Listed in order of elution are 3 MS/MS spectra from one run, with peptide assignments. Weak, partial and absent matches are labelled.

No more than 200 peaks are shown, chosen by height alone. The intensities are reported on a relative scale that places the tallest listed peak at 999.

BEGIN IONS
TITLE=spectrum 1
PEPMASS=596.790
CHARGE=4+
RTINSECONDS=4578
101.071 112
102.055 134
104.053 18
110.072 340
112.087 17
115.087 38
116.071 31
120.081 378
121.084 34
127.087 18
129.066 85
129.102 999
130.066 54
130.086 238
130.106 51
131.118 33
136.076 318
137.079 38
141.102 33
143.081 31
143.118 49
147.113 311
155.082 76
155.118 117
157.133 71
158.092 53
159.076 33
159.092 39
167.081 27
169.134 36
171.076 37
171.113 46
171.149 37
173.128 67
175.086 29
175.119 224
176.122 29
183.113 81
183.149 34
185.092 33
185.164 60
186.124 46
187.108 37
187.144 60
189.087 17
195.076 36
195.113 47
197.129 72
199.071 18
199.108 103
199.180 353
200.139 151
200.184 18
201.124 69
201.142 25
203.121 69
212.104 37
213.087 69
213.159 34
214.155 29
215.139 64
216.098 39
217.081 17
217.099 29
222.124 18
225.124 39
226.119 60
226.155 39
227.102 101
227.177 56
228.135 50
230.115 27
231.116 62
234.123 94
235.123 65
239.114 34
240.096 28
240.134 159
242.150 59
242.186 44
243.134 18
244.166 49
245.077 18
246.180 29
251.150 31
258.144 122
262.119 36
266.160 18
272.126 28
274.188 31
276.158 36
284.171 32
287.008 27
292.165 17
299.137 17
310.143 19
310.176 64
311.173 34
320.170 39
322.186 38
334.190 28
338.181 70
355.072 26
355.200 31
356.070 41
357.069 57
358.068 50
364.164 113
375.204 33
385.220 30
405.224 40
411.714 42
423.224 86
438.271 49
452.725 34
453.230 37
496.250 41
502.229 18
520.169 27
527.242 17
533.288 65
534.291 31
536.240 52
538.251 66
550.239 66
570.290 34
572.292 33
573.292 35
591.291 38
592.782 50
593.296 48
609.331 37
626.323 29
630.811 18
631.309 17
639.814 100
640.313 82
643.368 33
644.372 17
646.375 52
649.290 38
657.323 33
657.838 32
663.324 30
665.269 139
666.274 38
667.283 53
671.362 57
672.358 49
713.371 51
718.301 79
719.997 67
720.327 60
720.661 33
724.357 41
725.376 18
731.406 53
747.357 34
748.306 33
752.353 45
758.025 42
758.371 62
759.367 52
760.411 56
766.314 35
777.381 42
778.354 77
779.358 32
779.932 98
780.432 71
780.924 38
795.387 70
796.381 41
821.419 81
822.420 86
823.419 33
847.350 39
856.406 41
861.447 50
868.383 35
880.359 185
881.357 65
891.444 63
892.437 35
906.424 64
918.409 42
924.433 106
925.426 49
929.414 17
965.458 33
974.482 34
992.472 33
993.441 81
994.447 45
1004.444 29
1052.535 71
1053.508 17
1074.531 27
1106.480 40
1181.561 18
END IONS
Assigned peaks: y1 147.113, y2 276.158, y3 423.224, y4 538.251, y6 795.387, y7 924.433, y8 1052.535, y9 1181.561, y9++ 591.291, y10++ 639.814, y12++ 747.357, y17+++ 719.997, b2 227.177, b7 891.444, b14+++ 573.292, y1-H2O 129.102, y1-NH3 130.086, y2-H2O 258.144, y2-NH3++ 130.066, y5-H2O 649.290, y6-H2O 777.381, y6-NH3 778.354, y7-H2O 906.424, y10-H2O++ 630.811, b5-H2O 643.368, b5-H2O++ 322.186, b8-H2O 974.482, b10-H2O++ 593.296, a2 199.180, int(PEK) 355.200, imm. E 102.055, imm. M 104.053, imm. R-NH3 112.087, imm. F 120.081, imm. F isotope 121.084, y1-H2O isotope 130.106, a2 isotope 200.184, y10-H2O++ isotope 631.309, y10++ isotope 640.313, b5-H2O isotope 644.372, y17+++ isotope 720.327, y17+++ 2nd isotope 720.661, y6-NH3 isotope 779.358
Interpretation: LIMRFDDTNPEKEKEDFEK
Confidence: 0.99
Other contenders: -
Monoisotopic mass: 2383.1366 Da
Organism: Homo sapiens
Residues the ladder does not order: M3-D7, T8-N9

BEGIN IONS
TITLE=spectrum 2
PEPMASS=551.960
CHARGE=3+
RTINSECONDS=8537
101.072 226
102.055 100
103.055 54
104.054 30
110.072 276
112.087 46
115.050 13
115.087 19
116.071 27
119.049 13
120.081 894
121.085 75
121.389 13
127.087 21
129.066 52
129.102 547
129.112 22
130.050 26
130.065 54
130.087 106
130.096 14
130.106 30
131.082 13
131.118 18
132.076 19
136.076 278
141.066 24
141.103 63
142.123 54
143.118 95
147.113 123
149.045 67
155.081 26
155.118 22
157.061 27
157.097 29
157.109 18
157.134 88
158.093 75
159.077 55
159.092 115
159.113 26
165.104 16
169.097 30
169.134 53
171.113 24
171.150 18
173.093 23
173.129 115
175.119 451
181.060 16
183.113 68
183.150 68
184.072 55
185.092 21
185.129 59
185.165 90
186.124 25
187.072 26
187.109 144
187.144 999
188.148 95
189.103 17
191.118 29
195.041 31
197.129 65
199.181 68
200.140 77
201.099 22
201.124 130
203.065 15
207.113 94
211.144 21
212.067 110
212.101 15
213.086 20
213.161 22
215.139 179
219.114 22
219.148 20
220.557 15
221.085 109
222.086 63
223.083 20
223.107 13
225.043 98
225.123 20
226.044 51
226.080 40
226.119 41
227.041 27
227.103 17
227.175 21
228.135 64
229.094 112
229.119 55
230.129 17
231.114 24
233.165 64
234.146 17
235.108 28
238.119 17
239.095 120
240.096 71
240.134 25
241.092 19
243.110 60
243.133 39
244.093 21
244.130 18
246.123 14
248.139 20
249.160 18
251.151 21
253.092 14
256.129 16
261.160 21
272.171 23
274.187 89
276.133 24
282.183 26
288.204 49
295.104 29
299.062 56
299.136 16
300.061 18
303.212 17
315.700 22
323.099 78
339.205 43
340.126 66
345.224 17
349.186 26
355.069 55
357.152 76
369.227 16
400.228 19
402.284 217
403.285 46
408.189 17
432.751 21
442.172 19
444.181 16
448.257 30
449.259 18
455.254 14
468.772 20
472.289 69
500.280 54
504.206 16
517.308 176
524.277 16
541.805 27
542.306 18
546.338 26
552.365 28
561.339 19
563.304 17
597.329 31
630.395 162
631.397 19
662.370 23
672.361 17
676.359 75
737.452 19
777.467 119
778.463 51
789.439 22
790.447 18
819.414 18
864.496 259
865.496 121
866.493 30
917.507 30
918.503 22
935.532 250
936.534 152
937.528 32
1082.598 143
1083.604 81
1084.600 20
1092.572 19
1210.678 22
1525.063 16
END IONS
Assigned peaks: y1 175.119, y2 274.187, y3 402.284, y4 517.308, y5 630.395, y5++ 315.700, y6 777.467, y7 864.496, y7++ 432.751, y8 935.532, y9 1082.598, y9++ 541.805, b2 215.139, y1-H2O 157.109, y1-NH3 158.093, y4-NH3 500.280, b2-H2O 197.129, a2 187.144, int(AS-CO) 131.082, int(AS-H2O) 141.066, int(AS) 159.077, int(FA-CO) 191.118, int(LN-CO) 200.140, int(ID-CO) 201.124, int(SF-CO) 207.113, int(FA) 219.114, int(LN) 228.135, int(ID) 229.119, int(FI-CO) 233.165, int(SF) 235.108, int(N(deam)Q) 244.093, int(DK) 244.130, int(QF-CO) 248.139, int(FI) 261.160, int(QF) 276.133, imm. Q 101.072, imm. R-NH3 112.087, imm. F 120.081, imm. R 129.112, imm. F isotope 121.085, a2 isotope 188.148, y3 isotope 403.285, y9++ isotope 542.306, y5 isotope 631.397, y6 isotope 778.463, y7 isotope 865.496, y7 2nd isotope 866.493, y8 isotope 936.534, y9 isotope 1083.604, y9 2nd isotope 1084.600
Interpretation: TLNN(deam)QFASFIDKVR
Confidence: 0.40
Other contenders: TLN(deam)NQFASFIDKVR 0.35; TLNNQ(deam)FASFIDKVR 0.20
The fragments leave the site open.
Organism: Homo sapiens

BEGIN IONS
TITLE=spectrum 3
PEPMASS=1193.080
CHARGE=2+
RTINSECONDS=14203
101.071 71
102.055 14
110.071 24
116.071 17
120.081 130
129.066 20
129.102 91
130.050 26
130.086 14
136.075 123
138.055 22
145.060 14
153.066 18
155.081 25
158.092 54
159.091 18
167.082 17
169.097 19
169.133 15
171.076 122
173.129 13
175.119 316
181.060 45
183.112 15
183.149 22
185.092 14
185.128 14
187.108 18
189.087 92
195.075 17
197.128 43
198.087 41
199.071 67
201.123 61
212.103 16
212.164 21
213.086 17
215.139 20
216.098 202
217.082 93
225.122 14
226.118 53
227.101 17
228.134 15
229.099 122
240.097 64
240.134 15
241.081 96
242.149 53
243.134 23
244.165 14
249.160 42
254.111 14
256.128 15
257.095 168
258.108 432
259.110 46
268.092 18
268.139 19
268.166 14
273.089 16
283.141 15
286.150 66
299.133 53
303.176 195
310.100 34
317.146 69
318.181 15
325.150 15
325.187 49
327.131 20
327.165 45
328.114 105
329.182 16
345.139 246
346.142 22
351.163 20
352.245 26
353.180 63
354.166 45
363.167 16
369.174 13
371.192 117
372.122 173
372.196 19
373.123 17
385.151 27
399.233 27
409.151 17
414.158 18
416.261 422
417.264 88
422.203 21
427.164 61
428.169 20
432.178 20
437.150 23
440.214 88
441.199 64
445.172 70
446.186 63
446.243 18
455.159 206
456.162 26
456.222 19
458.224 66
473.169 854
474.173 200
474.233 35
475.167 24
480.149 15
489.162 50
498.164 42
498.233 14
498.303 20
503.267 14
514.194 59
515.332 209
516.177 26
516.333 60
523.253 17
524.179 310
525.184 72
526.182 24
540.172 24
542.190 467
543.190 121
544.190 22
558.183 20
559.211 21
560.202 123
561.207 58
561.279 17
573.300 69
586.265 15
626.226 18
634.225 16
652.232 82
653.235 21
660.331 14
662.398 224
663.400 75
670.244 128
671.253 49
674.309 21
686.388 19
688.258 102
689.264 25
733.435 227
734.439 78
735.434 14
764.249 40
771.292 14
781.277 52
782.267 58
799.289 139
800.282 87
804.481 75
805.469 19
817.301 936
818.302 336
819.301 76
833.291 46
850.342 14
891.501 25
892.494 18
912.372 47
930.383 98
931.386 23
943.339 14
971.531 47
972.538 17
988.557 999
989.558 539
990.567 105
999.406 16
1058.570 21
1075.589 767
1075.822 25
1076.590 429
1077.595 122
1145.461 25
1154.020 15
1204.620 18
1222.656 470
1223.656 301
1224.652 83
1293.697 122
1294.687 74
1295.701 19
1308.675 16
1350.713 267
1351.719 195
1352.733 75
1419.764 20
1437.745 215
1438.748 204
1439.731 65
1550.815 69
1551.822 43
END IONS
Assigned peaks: y1 175.119, y2 303.176, y3 416.261, y4 515.332, y5 662.398, y6 733.435, y8 891.501, y9 988.557, y10 1075.589, y11 1222.656, y12 1293.697, y13 1350.713, y14 1437.745, y1-NH3 158.092, y2-NH3 286.150, y3-NH3 399.233, y4-NH3 498.303, y9-NH3 971.531, y10-NH3 1058.570, b6-NH3 688.258, b7-NH3 817.301, b8-NH3 930.383, int(GA) 129.066, int(SG) 145.060, int(SP-H2O) 167.082, int(TS-H2O) 171.076, int(LS-CO) 173.129, int(LS-H2O) 183.112, int(SP) 185.092, int(TS) 189.087, int(SQ-H2O) 198.087, int(DT-H2O) 199.071, int(LS) 201.123, int(EL-CO) 215.139, int(SQ) 216.098, int(DT) 217.082, int(EL-H2O) 225.122, int(QE-H2O) 240.097, int(LQ) 242.149, int(EL) 243.134, int(PSA) 256.128, int(QE) 258.108, int(TSQ-H2O) 299.133, int(TSQ) 317.146, int(AFV) 318.181, int(SQE-H2O) 327.131, int(PSAA) 327.165, int(LSGA) 329.182, int(SQE) 345.139, int(QEL-H2O) 353.180, int(SGAF) 363.167, int(QEL) 371.192, int(TSQE) 446.186, int(SQEL) 458.224, int(PSAAF) 474.233, int(PSAAFV) 573.300, imm. Q 101.071, imm. E 102.055, imm. F 120.081, int(QE) isotope 259.110, int(SQE) isotope 346.142, int(QEL) isotope 372.196, y3 isotope 417.264, y4 isotope 516.333, y5 isotope 663.400, b6-NH3 isotope 689.264, y6 isotope 734.439, b7-NH3 isotope 818.302, b7-NH3 2nd isotope 819.301, b8-NH3 isotope 931.386, y9-NH3 isotope 972.538, y9 isotope 989.558, y9 2nd isotope 990.567, y10 isotope 1076.590, y10 2nd isotope 1077.595, y11 isotope 1223.656, y11 2nd isotope 1224.652, y13 isotope 1351.719, y13 2nd isotope 1352.733, y14 isotope 1438.748
Interpretation: C(cam)LDTSQELSGAFSPSAAFVLQR selected as M+1
Confidence: 0.80
Other contenders: C(cam)LDTSQ(deam)ELSGAFSPSAAFVLQR 0.10
A deamidated peptide is hard to tell from a heavier isotope of the unmodified one.
Organism: Homo sapiens

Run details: The sample comes from Homo sapiens. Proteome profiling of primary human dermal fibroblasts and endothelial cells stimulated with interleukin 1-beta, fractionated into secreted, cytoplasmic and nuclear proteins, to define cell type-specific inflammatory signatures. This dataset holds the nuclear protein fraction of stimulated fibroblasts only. Sample conditions: material: fibroblast cells; treatment: interleukin 1-beta; extract: nuclear protein fraction; method: data-dependent LC-MS/MS, Q Exactive, label-free. Peptides were generated by digestion with trypsin. Fragmentation type: HCD.